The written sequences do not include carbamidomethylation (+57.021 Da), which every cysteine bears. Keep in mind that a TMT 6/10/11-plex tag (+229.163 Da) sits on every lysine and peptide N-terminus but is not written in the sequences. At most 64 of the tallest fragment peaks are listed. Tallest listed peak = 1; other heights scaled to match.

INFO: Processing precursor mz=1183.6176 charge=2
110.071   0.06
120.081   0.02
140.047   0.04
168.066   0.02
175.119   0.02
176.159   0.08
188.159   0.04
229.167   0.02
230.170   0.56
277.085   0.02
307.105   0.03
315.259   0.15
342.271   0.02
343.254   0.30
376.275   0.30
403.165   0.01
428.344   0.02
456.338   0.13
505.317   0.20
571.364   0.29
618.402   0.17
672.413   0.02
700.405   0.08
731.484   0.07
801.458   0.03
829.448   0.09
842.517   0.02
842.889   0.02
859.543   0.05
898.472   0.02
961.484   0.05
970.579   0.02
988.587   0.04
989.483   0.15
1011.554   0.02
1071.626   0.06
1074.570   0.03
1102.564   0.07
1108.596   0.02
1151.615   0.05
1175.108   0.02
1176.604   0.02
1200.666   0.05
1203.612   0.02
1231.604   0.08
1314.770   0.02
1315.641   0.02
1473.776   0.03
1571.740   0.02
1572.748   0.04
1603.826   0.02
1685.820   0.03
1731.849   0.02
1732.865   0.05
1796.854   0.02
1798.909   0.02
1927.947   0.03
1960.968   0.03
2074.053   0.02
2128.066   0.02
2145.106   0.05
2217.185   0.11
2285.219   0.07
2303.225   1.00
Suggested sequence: IIDEECIEM(ox)EQIIEK
Probability correct: 99%
PTMs: oxidation on M9 | Molecular formula: C96[13C]8H174N20[15N]2O35S2 | Monoisotopic mass: 2365.2162 Da | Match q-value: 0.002 | Taxon: Nematostella vectensis | Observed mass: 2365.221 Da
Peak labels: 376.275 = y1 +K, 505.317 = y2 +E, 618.402 = y3 +I, 731.484 = y4 +I, 859.543 = y5 +Q, 988.587 = y6 +E, 343.254 = b1 +I, 456.338 = b2 +I, 571.364 = b3 +D, 700.405 = b4 +E, 829.448 = b5 +E, 989.483 = b6 +C, 1102.564 = b7 +I, 1231.604 = b8 +E, 842.517 = y5-NH3, 970.579 = y6-H2O, 1071.626 = y7-CH4SO, 1200.666 = y8-CH4SO, 1473.776 = y10-CH4SO, 1571.740 = b11-CH4SO, 315.259 = a1, 428.344 = a2, 672.413 = a4, 801.458 = a5, 961.484 = a6, 1074.570 = a7, 1203.612 = a8, 1151.615 = precursor-CH4SO^2, 1175.108 = precursor-NH3^2, 277.085 = int(EM(ox)), 403.165 = int(ECI), 230.170 = tag ion

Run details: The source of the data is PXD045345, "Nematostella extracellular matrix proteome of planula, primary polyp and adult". Sample species: Nematostella vectensis. Sample details: material: decellularized mesoglea (extracellular matrix). Protease for the digest: trypsin. Acquisition was done on Q Exactive.